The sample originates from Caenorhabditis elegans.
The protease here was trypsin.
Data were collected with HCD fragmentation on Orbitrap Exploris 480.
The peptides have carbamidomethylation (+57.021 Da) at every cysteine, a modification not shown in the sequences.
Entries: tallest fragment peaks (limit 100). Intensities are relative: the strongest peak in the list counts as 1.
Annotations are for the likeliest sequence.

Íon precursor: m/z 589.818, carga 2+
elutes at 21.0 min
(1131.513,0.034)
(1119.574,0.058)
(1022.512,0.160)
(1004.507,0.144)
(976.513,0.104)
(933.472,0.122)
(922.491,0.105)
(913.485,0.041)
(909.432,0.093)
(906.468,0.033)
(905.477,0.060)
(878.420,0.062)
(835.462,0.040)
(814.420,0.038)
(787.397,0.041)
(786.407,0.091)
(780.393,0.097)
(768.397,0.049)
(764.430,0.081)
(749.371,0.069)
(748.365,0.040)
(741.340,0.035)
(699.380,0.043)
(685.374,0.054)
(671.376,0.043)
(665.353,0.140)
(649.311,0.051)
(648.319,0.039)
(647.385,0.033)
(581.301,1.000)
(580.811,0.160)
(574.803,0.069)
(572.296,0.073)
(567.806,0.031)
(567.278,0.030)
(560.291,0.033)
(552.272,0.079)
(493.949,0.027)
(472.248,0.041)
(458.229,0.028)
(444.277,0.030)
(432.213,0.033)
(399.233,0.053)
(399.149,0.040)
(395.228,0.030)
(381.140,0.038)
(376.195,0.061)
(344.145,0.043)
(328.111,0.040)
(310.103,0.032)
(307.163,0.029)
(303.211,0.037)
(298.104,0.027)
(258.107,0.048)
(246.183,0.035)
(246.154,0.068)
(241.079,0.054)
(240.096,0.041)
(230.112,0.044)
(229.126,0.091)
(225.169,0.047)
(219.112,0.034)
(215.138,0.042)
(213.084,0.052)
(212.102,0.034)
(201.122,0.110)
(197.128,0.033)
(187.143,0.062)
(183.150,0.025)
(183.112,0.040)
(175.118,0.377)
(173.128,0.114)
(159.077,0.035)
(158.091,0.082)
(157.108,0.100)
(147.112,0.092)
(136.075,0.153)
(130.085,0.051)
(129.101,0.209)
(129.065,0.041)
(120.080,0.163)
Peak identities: 120.080: imm. F | 157.108: y1-H2O | 158.091: y1-NH3 | 175.118: y1 | 219.112: internal FA | 229.126: y2-NH3 | 246.154: y2 | 376.195: y3-NH3 | 399.233: b3 | 458.229: b8-H2O++ | 580.811: p-H2O++ | 581.301: p-NH3++ | 671.376: a6 | 699.380: b6 | 768.397: b7-H2O | 780.393: y7 | 786.407: b7 | 905.477: a8 | 909.432: y8 | 933.472: b8 | 976.513: a9 | 1004.507: b9 | 1022.512: y9
Assignment: RLENSVSFAR
Certainty: 90%
Lower-ranked matches: RLEADYQKR (confidence 5%)
Different peptides fit this precursor.
Molecular formula: C50H83N17O16
Calculated monoisotopic mass: 1177.6204 Da
Backbone bonds with an ion: 7 of 9